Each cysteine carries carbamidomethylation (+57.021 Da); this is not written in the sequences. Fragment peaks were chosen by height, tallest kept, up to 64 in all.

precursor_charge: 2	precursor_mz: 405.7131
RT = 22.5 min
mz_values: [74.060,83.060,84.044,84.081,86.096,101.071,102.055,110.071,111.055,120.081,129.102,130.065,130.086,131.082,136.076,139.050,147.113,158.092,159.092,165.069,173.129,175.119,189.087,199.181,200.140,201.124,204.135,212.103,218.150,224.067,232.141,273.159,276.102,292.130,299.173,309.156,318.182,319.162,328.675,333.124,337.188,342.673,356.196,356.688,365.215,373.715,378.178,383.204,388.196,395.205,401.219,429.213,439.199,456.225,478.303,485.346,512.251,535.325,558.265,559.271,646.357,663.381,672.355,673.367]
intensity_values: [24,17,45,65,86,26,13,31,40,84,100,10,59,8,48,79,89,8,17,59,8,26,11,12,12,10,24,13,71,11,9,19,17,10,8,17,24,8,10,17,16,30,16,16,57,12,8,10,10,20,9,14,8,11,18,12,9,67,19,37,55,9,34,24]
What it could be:
* M(ox)QGLFAK [0.99]
Formula: C36H59N9O10S; Error: +1.3 ppm; Intensity explained: 53%; Cleavages seen: 6 of 6; Protein: Uncharacterized protein (TGME49_217510, S8G8Y2); Protein positions: 311-317; Protein's organism: Toxoplasma gondii; Stretches of unproven order: none
Fragment matches: imm Q-NH3 at 84.044, imm K-NH3 at 84.081, imm L/I at 86.096, imm Q at 101.071, imm F at 120.081, y1-H2O at 129.102, y1-NH3 at 130.086, y1 at 147.113, y2-H2O at 200.140, y2-NH3 at 201.124, b2-CH4SO at 212.103, y2 at 218.150, b2 at 276.102, internal QGL at 299.173, internal GLF at 318.182, b3 at 333.124, y3 at 365.215, precursor-CH4SO 2+ at 373.715, y4 at 478.303, y5 at 535.325, y6-NH3 at 646.357, y6 at 663.381

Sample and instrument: The sample is from Toxoplasma gondii ME49. Experimental condition: strain: ME49; extract: in-gel tryptic digest. The peptides result from digestion with trypsin. Instrument used: Orbitrap Eclipse.